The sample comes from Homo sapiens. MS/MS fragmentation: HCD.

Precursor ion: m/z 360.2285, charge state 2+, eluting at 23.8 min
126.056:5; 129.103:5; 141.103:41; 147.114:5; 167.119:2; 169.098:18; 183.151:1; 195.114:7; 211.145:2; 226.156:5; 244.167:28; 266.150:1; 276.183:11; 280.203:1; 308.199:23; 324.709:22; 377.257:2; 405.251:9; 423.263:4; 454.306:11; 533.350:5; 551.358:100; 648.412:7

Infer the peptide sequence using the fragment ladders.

The precursor appears at m/z 360.2285 with charge 2+; its neutral mass is 718.442 Da.

y ions read from the C-terminal end; the starting point is water plus a proton (19.018):
y1 147.114: +128.096 = K
y2 244.167: +97.053 = P
y4 454.306: +210.139 = possibly L/I + P
y5 551.358: +97.052 = P
y6 648.412: +97.054 = P
Beyond the last y ion, up to the whole peptide (MH+): 71.04 = A

Take a proton (1.007) as the start and read the b series from the N-terminus:
b2 169.098: +168.091 = possibly A + P
b3 266.150: +97.052 = P

So far the sequence reads APP[210.139]PK, with masses in place of the unread parts.

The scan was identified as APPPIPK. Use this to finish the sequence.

Gap 210.139 -> PI (210.137)
Total: 718.438 Da calculated, 718.442 Da from the precursor.

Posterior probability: 0.98
Labelled peaks:
- 129.103: y(1)-H2O+
- 141.103: a(2)+
- 147.114: y(1)+
- 167.119: int PP-CO
- 169.098: b(2)+
- 183.151: int PI-CO
- 195.114: int PP
- 211.145: int PI
- 226.156: y(2)-H2O+
- 244.167: y(2)+
- 266.150: b(3)+
- 276.183: y(5)++
- 308.199: int PPI
- 324.709: y(6)++
- 405.251: int PPPI
- 454.306: y(4)+
- 551.358: y(5)+
- 648.412: y(6)+